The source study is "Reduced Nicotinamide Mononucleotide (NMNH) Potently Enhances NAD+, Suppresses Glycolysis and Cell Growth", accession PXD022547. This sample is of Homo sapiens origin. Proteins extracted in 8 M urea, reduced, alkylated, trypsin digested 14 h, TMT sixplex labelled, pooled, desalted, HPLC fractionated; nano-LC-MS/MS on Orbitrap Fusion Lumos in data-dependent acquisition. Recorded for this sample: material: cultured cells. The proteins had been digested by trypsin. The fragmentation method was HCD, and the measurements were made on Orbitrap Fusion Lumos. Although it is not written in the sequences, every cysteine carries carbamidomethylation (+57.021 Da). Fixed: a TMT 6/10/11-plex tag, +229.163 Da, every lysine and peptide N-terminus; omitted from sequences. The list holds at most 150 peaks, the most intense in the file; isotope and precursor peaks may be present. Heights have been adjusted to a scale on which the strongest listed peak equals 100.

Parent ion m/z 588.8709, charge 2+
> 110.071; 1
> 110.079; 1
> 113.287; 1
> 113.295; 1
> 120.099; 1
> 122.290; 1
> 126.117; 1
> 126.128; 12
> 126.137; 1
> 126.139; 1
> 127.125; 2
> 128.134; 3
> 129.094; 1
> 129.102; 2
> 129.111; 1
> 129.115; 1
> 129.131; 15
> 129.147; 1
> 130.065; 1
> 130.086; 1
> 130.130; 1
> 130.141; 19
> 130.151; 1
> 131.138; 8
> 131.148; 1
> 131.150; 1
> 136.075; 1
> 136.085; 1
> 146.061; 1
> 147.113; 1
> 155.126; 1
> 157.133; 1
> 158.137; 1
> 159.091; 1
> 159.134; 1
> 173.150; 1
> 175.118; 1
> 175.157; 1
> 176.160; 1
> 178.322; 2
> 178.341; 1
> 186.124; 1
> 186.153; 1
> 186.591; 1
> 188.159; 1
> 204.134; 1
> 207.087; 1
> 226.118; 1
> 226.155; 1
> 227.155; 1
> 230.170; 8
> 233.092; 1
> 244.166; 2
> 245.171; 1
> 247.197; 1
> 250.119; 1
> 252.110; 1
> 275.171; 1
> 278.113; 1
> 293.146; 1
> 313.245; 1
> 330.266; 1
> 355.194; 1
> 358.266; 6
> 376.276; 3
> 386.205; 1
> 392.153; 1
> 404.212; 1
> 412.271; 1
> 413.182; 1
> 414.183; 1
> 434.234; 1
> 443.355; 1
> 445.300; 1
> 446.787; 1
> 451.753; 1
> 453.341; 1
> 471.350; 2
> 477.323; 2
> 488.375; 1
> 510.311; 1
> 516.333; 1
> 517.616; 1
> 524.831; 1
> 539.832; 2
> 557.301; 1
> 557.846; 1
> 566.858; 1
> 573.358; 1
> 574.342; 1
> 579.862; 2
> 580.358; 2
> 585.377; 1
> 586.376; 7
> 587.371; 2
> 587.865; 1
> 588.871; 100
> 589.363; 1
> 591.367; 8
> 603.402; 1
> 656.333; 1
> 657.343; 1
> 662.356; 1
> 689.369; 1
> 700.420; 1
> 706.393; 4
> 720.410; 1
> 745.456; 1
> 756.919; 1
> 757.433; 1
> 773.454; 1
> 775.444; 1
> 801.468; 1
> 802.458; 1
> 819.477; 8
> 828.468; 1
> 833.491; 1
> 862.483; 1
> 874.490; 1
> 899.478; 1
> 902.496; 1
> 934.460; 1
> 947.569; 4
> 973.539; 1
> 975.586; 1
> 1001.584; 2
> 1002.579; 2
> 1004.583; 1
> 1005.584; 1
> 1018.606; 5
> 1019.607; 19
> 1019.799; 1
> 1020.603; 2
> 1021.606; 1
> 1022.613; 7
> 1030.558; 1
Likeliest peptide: none found